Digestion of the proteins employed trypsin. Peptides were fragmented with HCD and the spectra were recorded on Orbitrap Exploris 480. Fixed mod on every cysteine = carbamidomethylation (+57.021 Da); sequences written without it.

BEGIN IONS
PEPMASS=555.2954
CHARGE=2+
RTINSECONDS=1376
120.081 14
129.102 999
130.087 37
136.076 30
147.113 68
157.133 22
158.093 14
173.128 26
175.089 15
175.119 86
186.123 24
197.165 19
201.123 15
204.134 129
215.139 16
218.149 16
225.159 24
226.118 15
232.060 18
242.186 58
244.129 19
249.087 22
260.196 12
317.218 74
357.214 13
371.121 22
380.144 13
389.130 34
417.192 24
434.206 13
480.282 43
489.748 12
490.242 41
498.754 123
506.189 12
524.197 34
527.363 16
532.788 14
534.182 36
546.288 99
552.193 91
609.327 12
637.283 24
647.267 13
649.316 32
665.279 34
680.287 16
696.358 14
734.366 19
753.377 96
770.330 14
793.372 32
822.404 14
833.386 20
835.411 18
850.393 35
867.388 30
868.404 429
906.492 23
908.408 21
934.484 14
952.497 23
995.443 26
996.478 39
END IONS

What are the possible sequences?
LKDGSEYIGK - firm

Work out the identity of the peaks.
147.113 [y1] | 204.134 [y2] | 317.218 [y3] | 480.282 [y4] | 609.327 [y5] | 696.358 [y6] | 753.377 [y7] | 868.404 [y8] | 498.754 [y9++] | 242.186 [b2] | 357.214 [b3] | 793.372 [b7] | 129.102 [y1-H2O] | 130.087 [y1-NH3] | 186.123 [y2-H2O] | 850.393 [y8-H2O] | 489.748 [y9-H2O++] | 490.242 [y9-NH3++] | 225.159 [b2-NH3] | 546.288 [p-H2O++] | 244.129 [internal KD] | 380.144 [internal SEY] | 389.130 [internal DGSE] | 136.076 [imm(Y)]